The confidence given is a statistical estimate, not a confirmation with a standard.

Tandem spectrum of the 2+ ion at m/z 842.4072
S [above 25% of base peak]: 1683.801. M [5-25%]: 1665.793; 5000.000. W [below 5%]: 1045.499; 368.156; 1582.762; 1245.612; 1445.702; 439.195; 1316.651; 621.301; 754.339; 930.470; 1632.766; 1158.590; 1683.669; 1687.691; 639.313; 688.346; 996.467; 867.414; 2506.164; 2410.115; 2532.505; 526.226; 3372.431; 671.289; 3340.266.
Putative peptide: THEASIDLEANC(cam)PVK 0.99
Modified residues: carbamidomethylation on C12 | Molecular formula: C70H114N20O26S | Mass error: +3.8 ppm | Matched intensity: 84% | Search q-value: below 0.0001 | Neutral mass: 1682.800 Da
Fragment annotation: {"688.35": "y6", "930.47": "y8", "1045.50": "y9", "1158.59": "y10", "1245.61": "y11", "1316.65": "y12", "1445.70": "y13", "1582.76": "y14", "368.16": "b3", "439.20": "b4", "526.23": "b5", "639.31": "b6", "754.34": "b7", "867.41": "b8", "996.47": "b9", "671.29": "b12²⁺", "621.30": "b6-H2O", "1683.80": "parent"}

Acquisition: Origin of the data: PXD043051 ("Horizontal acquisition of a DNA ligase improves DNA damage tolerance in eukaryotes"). The sample under study is from Adineta vaga. Proteins were proteolysed with trypsin. Note that the instrument was timsTOF Pro.